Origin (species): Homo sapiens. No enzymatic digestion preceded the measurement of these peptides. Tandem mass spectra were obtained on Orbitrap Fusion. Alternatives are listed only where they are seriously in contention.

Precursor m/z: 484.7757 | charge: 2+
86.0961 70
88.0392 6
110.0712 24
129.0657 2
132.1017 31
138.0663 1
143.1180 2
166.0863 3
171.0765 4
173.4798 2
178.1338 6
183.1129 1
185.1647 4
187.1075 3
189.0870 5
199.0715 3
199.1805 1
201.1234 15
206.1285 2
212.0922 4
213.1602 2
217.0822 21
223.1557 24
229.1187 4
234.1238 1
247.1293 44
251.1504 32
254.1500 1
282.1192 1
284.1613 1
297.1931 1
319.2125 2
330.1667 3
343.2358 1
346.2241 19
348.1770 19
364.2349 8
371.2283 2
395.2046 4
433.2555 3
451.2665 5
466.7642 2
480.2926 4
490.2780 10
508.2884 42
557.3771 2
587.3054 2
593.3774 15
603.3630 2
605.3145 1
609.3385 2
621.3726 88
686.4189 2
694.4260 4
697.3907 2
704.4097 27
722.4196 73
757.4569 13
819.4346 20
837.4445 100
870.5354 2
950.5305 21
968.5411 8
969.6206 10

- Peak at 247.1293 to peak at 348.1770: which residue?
  gap=101.0477; residue=threonine (T); residue mass=101.0477

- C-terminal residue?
  That is leucine or isoleucine (L/I).

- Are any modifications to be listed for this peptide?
  None.

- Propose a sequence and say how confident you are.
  {"HLLSGITDL": "near certain, 99%"}

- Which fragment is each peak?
  immonium L/I	86.0961
immonium D	88.0392
immonium H	110.0712
y1	132.1017
internal LS-18	183.1129
internal TD-28	189.0870
internal TD-18	199.0715
internal LS	201.1234
internal TD	217.0822
a2	223.1557
y2-18	229.1187
y2	247.1293
b2	251.1504
y3-18	330.1667
b3-18	346.2241
y3	348.1770
b3	364.2349
internal LLSG	371.2283
b4-18	433.2555
b4	451.2665
a5	480.2926
b5-18	490.2780
b5	508.2884
y6-18	587.3054
a6	593.3774
b6-18	603.3630
y6	605.3145
b6	621.3726
a7	694.4260
b7-18	704.4097
b7	722.4196
b8-18	819.4346
b8	837.4445
precursor	968.5411

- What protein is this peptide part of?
  Flap endonuclease GEN homolog 1 (GEN1, Q17RS7), residues 659 to 667.

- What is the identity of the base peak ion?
  The identity of the m/z 837.4445 peak is b8: the first 8 residues (HLLSGITD), charge 1+.

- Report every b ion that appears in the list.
  b2, b3, b4, b5, b6, b7 and b8.

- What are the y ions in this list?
  y1, y2, y3 and y6.